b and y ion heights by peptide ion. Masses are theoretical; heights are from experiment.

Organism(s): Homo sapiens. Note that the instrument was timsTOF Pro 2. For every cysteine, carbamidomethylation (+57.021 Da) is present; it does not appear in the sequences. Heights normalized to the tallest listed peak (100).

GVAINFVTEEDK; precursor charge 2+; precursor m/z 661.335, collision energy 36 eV
[262.140, 35] [y2]
[341.218, 90] [b4]
[602.330, 85] [b6]
[621.273, 65] [y5]
[720.341, 61] [y6]
[867.409, 99] [y7]
[981.452, 85] [y8]
[1094.536, 100] [y9]
[1165.573, 49] [y10]
[1175.558, 12] [b11]

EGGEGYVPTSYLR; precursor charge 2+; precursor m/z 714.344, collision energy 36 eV
[244.093, 79] [b3]
[430.157, 53] [b5]
[451.266, 81] [y3]
[593.220, 76] [b6]
[639.346, 17] [y5]
[692.289, 38] [b7]
[736.399, 62] [y6]
[835.467, 100] [y7]
[977.421, 61] [b10]
[998.531, 48] [y8]
[1055.552, 68] [y9]
[1184.595, 39] [y10]

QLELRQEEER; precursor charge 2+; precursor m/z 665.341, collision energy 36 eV
[304.162, 58] [y2]
[371.193, 71] [b3]
[433.204, 85] [y3]
[562.247, 24] [y4]
[690.305, 32] [y5]
[897.479, 31] [b7]
[1026.521, 100] [b8]
[1155.564, 41] [b9]

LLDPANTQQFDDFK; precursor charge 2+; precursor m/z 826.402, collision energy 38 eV
[294.181, 100] [y2]
[409.208, 43] [y3]
[439.255, 51] [b4]
[524.235, 23] [y4]
[624.335, 52] [b6]
[671.304, 43] [y5]
[725.383, 41] [b7]
[799.362, 29] [y6]
[853.441, 62] [b8]
[927.421, 31] [y7]
[981.500, 43] [b9]
[1028.468, 22] [y8]
[1128.568, 48] [b10]
[1142.511, 12] [y9]
[1213.548, 24] [y10]
[1310.601, 46] [y11]
[1425.628, 24] [y12]
[1505.691, 46] [b13]

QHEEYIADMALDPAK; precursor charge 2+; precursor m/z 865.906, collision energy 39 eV
[315.203, 50] [y3]
[395.167, 60] [b3]
[430.230, 86] [y4]
[524.210, 100] [b4]
[543.314, 21] [y5]
[614.351, 64] [y6]
[745.391, 11] [y7]
[800.357, 22] [b6]
[860.418, 46] [y8]
[871.394, 56] [b7]
[931.455, 45] [y9]
[1044.539, 63] [y10]
[1188.499, 41] [b10]
[1207.603, 56] [y11]

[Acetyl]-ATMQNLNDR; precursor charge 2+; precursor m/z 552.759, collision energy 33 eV
[404.189, 100] [y3]
[631.316, 89] [y5]
[701.329, 65] [b6]
[759.374, 36] [y6]
[890.415, 72] [y7]
[991.463, 60] [y8]

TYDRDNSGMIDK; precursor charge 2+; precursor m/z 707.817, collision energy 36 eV
[262.140, 100] [y2]
[375.224, 50] [y3]
[650.318, 68] [y6]
[651.273, 27] [b5]
[764.361, 41] [y7]
[765.316, 26] [b6]
[852.348, 49] [b7]
[879.388, 21] [y8]
[909.370, 50] [b8]
[1035.489, 45] [y9]
[1040.410, 15] [b9]
[1153.494, 30] [b10]
[1268.521, 50] [b11]

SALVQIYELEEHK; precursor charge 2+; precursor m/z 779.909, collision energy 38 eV
[272.160, 65] [b3]
[371.229, 100] [b4]
[413.214, 34] [y3]
[499.287, 84] [b5]
[542.257, 31] [y4]
[612.372, 40] [b6]
[655.341, 57] [y5]
[775.435, 34] [b7]
[784.384, 68] [y6]
[947.447, 55] [y7]
[1060.531, 53] [y8]
[1188.589, 23] [y9]
[1275.647, 14] [b11]
[1287.658, 71] [y10]
[1400.742, 14] [y11]

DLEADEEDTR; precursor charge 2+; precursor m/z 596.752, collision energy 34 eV
[229.118, 21] [b2]
[276.167, 80] [y2]
[358.161, 26] [b3]
[391.194, 30] [y3]
[520.236, 61] [y4]
[649.279, 55] [y5]
[673.268, 12] [b6]
[764.306, 75] [y6]
[835.343, 100] [y7]
[964.385, 70] [y8]